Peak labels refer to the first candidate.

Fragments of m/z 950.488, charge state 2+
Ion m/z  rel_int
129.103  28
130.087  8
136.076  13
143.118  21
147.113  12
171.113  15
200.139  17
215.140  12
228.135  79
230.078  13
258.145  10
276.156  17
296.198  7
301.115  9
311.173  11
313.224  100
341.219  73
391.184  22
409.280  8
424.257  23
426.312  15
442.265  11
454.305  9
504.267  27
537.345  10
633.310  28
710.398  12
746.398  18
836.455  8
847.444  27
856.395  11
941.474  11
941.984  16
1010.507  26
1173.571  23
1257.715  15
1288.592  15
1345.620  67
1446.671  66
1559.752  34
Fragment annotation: y1-H2O+ = 129.103, y1-NH3+ = 130.087, imm(Y) = 136.076, a2+ = 143.118, y1+ = 147.113, b2+ = 171.113, a3+ = 200.139, int LT = 215.140, b3+ = 228.135, y2-H2O+ = 258.145, y2+ = 276.156, a4+ = 313.224, b4+ = 341.219, y3+ = 391.184, a5+ = 426.312, b5+ = 454.305, y4+ = 504.267, b6-H2O+ = 537.345, y5+ = 633.310, y6+ = 746.398, y7+ = 847.444, precursor-H2O++ = 941.474, precursor-H2O++ isotope = 941.984, y8+ = 1010.507, y9+ = 1173.571, y10+ = 1288.592, y11+ = 1345.620, y12+ = 1446.671, y13+ = 1559.752
Peptide: IGGILTGDYYTLEIDEK
Assignment confidence: very strong, 99%
Calculated monoisotopic mass: 1898.9513 Da
Source protein: Probable minor pilin MMP0601 (MMP0601, Q6LZM3)
Organism: Methanococcus maripaludis
Measured neutral mass: 1898.961 Da
Order not shown by the fragments: I1-G2

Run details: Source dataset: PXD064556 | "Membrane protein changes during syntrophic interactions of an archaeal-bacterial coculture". Organisms in this study: Nitratidesulfovibrio vulgaris str. Hildenborough and Methanococcus maripaludis S2. Conditions of this sample: treatment: monoculture; material: whole cells; medium: CCMA medium, anaerobic, 37 °C; time: stationary phase. Proteins were subjected to digestion with trypsin. Note that the data were acquired on Orbitrap Exploris 480 with HCD fragmentation.